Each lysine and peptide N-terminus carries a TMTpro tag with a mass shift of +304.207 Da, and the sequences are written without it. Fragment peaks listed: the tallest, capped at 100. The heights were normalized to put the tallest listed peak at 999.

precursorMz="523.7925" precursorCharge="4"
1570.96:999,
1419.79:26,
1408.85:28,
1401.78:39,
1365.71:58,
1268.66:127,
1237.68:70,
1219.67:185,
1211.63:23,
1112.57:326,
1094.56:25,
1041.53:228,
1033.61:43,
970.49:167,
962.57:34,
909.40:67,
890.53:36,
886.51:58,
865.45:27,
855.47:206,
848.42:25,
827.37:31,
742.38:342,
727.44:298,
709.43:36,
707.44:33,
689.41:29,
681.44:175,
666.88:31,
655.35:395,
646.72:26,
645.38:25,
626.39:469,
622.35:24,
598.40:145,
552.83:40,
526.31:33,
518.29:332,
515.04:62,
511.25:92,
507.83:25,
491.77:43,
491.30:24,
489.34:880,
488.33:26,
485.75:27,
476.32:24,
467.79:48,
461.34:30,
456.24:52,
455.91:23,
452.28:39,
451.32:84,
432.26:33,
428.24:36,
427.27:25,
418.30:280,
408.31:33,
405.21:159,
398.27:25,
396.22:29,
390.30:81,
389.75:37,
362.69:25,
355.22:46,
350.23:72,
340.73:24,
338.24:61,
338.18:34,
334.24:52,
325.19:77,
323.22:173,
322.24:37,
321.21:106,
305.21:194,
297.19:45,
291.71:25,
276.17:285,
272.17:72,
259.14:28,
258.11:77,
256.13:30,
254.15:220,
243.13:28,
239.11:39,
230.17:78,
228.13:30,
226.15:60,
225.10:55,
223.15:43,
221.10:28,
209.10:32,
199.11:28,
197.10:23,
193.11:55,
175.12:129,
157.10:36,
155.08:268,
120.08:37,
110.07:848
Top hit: IAHTPGVAADLSHIETR
Confidence: 99%
Lower-ranked matches: none
Elemental formula: C85[13C]7H151N25[15N]2O28
Calculated monoisotopic mass: 2091.1397 Da
Intensity explained: 72%
Cleavages seen: 16 of 16
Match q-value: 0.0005
From protein: Malate dehydrogenase, mitochondrial (Mdh2, P08249)
Position in protein: 58-74
Observed mass: 2091.141 Da
Cleavage: one end was not made by the enzyme
Order not fixed by the main ion series: none
Peak assignments:
  489.34 b2+
  110.07 immonium H
  626.39 b3+
  655.35 y5+
  742.38 y6+
  518.29 y4+
  1112.57 y10+
  727.44 b4+
  276.17 y2+
  418.30 b1+
  155.08 internal-PG
  1041.53 y9+
  254.15 internal-PGV
  855.47 y7+
  305.21 cleaved tag
  1219.67 b10-H2O+
  970.49 y8+
  405.21 y3+
  598.40 a3+
  175.12 y1+
  1268.66 y12+
  511.25 internal-PGVAAD
  390.30 a1+
  258.11 internal-AAD
  325.19 internal-PGVA
  1237.68 b10+
  1365.71 y13+
  225.10 internal-SH
  355.22 b4-H2O++
  1033.61 b8-H2O+
  552.83 b9-H2O++
  239.11 internal-HT
  157.10 internal-GV
  428.24 y7++
  709.43 b4-H2O+
  338.18 internal-LSH
  962.57 b7-H2O+
  432.26 b6-H2O++
  526.31 b8++
  209.10 internal-AH
  666.88 b11-H2O++
  461.34 a2+
  228.13 internal-GVA
  256.13 internal-TPG
  396.22 internal-PGVAA
  199.11 internal-TP
  243.13 internal-IE
  259.14 y2-NH3+
  221.10 internal-HT-H2O
  485.75 y8++
  1419.79 b12-H2O+
  362.69 y6-H2O++
  1094.56 y10-H2O+
  455.91 y13+++
  1211.63 y11+
  197.10 internal-SH-CO

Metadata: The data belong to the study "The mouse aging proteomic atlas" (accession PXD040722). Organism of origin: Mus musculus. Sample details: strain: C57BL/6J; genotype: wild type; mixed in run: ages 6, 15, 24 and 30 months. The protease used was trypsin. Instrument | Orbitrap Fusion Lumos.